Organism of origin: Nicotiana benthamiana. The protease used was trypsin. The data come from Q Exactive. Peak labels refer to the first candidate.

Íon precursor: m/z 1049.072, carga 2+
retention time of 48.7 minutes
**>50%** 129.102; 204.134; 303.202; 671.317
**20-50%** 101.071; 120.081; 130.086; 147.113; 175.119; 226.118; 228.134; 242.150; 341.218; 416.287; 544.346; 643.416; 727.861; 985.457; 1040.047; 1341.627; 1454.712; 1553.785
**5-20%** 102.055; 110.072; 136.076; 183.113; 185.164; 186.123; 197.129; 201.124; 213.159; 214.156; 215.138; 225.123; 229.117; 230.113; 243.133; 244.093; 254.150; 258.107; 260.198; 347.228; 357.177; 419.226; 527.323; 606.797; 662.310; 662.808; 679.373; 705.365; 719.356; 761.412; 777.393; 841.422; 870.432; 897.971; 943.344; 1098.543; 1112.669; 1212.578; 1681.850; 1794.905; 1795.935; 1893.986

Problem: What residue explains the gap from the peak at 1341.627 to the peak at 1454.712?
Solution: Between the peaks lies a gap of 113.085, matching leucine or isoleucine (L/I), for which the residue mass is 113.084.

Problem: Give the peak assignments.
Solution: 147.11 y1, 204.13 y2, 303.20 y3, 416.29 y4, 544.35 y5, 643.42 y6, 1112.67 y10, 229.12 b2, 870.43 b7, 985.46 b8, 1098.54 b9, 1212.58 b10, 606.80 b10^2, 1341.63 b11, 671.32 b11^2, 1454.71 b12, 727.86 b12^2, 1553.79 b13, 777.39 b13^2, 1681.85 b14, 841.42 b14^2, 897.97 b15^2, 1893.99 b16, 129.10 y1-H2O, 130.09 y1-NH3, 186.12 y2-H2O, 527.32 y5-NH3, 662.31 b11-H2O^2, 662.81 b11-NH3^2, 102.06 a1, 201.12 a2, 185.16 int. VL-CO, 213.16 int. VL, 214.16 int. LQ-CO, 215.14 int. EI-CO, 225.12 int. EI-H2O, 228.13 int. LN, 242.15 int. LQ, 243.13 int. EI, 244.09 int. NE, 341.22 int. VLQ, 357.18 int. LNE, 101.07 Imm-Q

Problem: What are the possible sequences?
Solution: EVLQREDDLNEIVQLVGK (probable, 90%)

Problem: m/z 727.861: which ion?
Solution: m/z 727.861: b12^2, the first 12 residues (EVLQREDDLNEI), charge 2+.

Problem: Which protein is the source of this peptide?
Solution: V-type proton ATPase catalytic subunit A (LOC104230295, A0A1U7X3B4, Nicotiana sylvestris), residues 484 to 501 (other genes whose proteins hold it: 3).

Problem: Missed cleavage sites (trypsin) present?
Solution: 1 (after R5).